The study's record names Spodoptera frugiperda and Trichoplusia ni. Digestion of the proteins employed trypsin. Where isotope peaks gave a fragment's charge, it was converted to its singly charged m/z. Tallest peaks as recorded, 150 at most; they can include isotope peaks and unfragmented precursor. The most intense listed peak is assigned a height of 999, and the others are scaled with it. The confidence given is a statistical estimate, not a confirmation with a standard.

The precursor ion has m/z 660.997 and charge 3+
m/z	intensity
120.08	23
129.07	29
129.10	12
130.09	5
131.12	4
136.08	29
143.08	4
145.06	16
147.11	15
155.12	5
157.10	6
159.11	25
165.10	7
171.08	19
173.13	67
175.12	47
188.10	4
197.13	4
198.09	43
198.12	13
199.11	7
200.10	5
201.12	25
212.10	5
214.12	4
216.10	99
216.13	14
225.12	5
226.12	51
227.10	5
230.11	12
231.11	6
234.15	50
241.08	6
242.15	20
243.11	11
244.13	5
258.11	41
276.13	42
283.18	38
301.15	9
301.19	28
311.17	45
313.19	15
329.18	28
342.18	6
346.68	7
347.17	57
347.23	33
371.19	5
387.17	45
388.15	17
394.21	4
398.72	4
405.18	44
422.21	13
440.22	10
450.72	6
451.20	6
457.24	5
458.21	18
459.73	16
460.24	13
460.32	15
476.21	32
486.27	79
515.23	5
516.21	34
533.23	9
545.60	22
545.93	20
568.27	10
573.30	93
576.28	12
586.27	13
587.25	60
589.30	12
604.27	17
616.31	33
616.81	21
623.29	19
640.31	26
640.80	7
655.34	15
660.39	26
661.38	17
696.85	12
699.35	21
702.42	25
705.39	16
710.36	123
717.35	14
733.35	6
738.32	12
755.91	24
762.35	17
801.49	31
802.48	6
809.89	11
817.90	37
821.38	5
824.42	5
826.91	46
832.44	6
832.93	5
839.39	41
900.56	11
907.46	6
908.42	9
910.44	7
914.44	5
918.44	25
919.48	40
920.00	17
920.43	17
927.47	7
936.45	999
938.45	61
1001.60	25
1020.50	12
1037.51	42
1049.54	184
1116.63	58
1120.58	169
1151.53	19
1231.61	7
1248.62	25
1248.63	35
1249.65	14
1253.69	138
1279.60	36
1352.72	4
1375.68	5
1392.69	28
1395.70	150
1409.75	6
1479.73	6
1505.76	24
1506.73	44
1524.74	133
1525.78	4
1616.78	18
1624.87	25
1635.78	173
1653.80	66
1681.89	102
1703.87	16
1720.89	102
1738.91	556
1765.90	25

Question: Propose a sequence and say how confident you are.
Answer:
1. GASLQEFQALPEHSPVDR (very strong, 99%)

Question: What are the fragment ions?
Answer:
y(8)+	936.45
y(9)+	1049.54
y(14)-NH3+	1635.78
y(10)+	1120.58
y(12)+	1395.70
y(13)+	1524.74
y(6)+	710.36
b(3)+	216.10
y(5)+	573.30
y(4)+	486.27
internal-SL-CO	173.13
y(6)-NH3++	347.17
y(1)+	175.12
y(14)++	826.91
b(4)-H2O+	311.17
internal-QEF-H2O	387.17
y(13)-H2O+	1506.73
internal-QEF	405.18
b(3)-H2O+	198.09
internal-FQ	276.13
internal-QE	258.11
y(7)+	839.39
y(14)-H2O++	817.90
y(11)+	1248.63
y(11)-NH3++	616.31
internal-EFQA	476.21
b(2)+	129.07
b(4)+	329.18
a(4)+	301.19
y(15)+	1765.90
internal-SL	201.12
y(8)-H2O+	918.44
F immonium	120.08
internal-LQ	242.15
y(8)-H2O++	459.73
internal-QAL	313.19
y(11)+ iso1	1249.65
y(15)+++	589.30
internal-QE-CO	230.11
b(6)-H2O+	568.27
b(5)-NH3+	440.22
internal-PE-CO	199.11
y(6)-H2O++	346.68
y(11)-NH3+	1231.61
b(7)+	733.35
internal-PEHS	451.20
b(5)+	457.24
b(9)-H2O+	914.44
y(7)-H2O+	821.38
internal-PE	227.10
internal-QA	200.10
a(3)+	188.10
internal-PV	197.13